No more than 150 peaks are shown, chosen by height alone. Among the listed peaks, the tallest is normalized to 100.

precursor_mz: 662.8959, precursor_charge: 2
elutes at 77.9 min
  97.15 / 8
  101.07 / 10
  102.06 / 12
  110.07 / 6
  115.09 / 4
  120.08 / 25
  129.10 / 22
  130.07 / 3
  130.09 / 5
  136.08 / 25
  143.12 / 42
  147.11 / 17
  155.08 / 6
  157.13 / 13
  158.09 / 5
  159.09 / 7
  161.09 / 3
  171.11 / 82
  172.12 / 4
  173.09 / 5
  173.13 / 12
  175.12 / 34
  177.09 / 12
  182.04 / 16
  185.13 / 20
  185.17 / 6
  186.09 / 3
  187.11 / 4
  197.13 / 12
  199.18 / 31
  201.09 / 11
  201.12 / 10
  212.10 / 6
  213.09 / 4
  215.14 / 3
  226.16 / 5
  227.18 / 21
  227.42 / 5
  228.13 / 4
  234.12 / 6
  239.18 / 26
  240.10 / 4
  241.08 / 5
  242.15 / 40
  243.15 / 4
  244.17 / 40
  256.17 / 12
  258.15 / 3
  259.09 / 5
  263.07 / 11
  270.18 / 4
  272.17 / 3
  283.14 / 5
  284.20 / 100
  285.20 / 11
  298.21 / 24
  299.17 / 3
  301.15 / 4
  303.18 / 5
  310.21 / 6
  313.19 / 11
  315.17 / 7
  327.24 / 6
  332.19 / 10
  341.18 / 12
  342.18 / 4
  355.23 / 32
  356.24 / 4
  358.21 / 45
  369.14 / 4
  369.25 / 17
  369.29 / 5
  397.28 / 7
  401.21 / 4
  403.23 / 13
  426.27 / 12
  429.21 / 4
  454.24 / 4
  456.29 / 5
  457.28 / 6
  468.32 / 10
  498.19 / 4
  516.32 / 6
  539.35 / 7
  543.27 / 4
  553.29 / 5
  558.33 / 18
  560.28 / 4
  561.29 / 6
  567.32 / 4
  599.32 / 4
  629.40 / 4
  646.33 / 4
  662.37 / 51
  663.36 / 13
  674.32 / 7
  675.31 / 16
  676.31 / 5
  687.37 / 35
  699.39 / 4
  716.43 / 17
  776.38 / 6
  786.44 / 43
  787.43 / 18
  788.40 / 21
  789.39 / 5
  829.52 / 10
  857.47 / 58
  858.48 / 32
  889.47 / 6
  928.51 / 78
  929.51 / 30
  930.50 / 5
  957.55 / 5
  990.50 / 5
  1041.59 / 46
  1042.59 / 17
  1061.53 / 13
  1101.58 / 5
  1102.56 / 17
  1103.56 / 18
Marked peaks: 147.11 -> y1 +K; 244.17 -> y2 +P; 358.21 -> y3 +N; 457.28 -> y4 +V; 558.33 -> y5 +T; 687.37 -> y6 +E; 786.44 -> y7 +V; 857.47 -> y8 +A; 928.51 -> y9 +A; 1041.59 -> y10 +L; 171.11 -> b2 +VA; 284.20 -> b3 +I; 397.28 -> b4 +L; 468.32 -> b5 +A; 539.35 -> b6 +A; 129.10 -> y1-H2O; 130.09 -> y1-NH3; 226.16 -> y2-H2O; 341.18 -> y3-NH3; 143.12 -> a2; 157.13 -> internal AI-CO; 173.13 -> internal TV-CO; 185.13 -> internal AI; 199.18 -> internal IL-CO; 201.12 -> internal TV; 212.10 -> internal NP; 227.18 -> internal IL; 242.15 -> internal AAV; 256.17 -> internal LAA; 298.21 -> internal AIL; 315.17 -> internal TVN; 355.23 -> internal LAAV; 369.25 -> internal AILA; 102.06 -> E immonium; 172.12 -> b2 isotope; 243.15 -> internal AAV isotope; 285.20 -> b3 isotope; 342.18 -> y3-NH3 isotope; 356.24 -> internal LAAV isotope; 858.48 -> y8 isotope; 929.51 -> y9 isotope; 1042.59 -> y10 isotope
Top hit: VAILAAVETVNPK
Confidence: 99%
Modified residues: none
Molecular formula: C60H105N15O18
Calculated monoisotopic mass: 1323.7762 Da
Error: +0.8 ppm
Share of listed intensity explained: 60%
Bonds covered: 11 of 12
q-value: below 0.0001
Protein's organism: Paracoccus denitrificans
Observed mass: 1323.777 Da

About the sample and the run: Species of origin: Paracoccus denitrificans PD1222. Sample conditions: strain: PD1222; material: cells; time: mid-exponential phase; extract: SDS lysate, tryptic peptides (SP3). Digested with trypsin. For these measurements the instrument was Q Exactive.